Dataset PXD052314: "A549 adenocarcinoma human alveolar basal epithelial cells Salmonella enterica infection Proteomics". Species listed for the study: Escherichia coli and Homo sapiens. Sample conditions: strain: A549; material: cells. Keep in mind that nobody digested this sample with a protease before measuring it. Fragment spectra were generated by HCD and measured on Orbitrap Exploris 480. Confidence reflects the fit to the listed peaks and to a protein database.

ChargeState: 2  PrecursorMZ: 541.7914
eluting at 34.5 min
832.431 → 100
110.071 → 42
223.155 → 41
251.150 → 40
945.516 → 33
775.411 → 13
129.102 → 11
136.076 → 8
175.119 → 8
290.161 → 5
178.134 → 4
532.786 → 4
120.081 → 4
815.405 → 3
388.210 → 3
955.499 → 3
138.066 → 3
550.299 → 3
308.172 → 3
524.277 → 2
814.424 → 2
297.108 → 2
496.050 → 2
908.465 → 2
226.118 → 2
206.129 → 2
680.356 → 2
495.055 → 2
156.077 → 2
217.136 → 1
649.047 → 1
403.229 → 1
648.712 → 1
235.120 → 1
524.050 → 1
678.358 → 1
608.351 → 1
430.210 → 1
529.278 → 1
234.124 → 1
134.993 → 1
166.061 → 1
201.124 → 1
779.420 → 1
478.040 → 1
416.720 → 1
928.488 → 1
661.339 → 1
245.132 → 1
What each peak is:
175.119: y1
403.229: y3
550.299: y4
678.358: y5
775.411: y6
388.210: y6^2
832.431: y7
416.720: y7^2
945.516: y8
251.150: b2
308.172: b3
680.356: b6
779.420: b7
908.465: b8
814.424: y7-H2O
815.405: y7-NH3
928.488: y8-NH3
290.161: b3-H2O
223.155: a2
532.786: prec-H2O^2
226.118: internal-PQ
430.210: internal-GPQF
110.071: immonium H
120.081: immonium F
Plausible peptides: {"HLGPQFVER": "99%"}
Molecular formula: C49H75N15O13 | Monoisotopic mass: 1081.5669 Da | Precursor mass error: +1.3 ppm | Backbone bonds with an ion: 8 of 8 | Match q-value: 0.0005 | Source protein: 5'(3')-deoxyribonucleotidase, cytosolic type (NT5C, Q8TCD5) | Position in protein: 119-127 | Residues the ladder does not order: none